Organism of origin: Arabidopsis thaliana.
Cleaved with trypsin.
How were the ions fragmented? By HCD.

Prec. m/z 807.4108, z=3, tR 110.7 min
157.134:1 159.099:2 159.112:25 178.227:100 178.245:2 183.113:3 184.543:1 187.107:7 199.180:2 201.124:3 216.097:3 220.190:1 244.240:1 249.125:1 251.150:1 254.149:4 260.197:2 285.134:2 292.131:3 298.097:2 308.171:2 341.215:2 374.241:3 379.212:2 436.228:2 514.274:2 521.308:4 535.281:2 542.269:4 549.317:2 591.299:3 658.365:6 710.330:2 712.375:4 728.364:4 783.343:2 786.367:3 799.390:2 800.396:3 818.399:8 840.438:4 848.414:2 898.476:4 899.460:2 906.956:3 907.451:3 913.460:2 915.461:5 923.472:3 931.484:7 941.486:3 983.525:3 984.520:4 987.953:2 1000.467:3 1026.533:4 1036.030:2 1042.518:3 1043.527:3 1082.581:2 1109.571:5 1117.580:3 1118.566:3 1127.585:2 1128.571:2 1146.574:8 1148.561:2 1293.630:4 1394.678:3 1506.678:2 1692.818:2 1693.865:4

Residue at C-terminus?
The residue is lysine (K).

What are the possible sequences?
SVYGALHGLQTFSQLC(cam)HFNLK (confidence 99%)

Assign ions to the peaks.
159.112: a2; 187.107: b2; 260.197: y2; 292.131: int YGA; 308.171: int LHG; 374.241: y3; 379.212: int GALH; 436.228: int HGLQ; 521.308: y4; 658.365: y5; 728.364: b7; 818.399: y6; 898.476: b9; 906.956: y15-NH3++; 907.451: y15-NH3++ M+1; 915.461: y15++; 931.484: y7; 1026.533: b10; 1036.030: y18++; 1042.518: y8-NH3; 1043.527: y8-NH3 M+1; 1109.571: b11-H2O; 1127.585: b11; 1128.571: y9-H2O; 1146.574: y9; 1293.630: y10; 1394.678: y11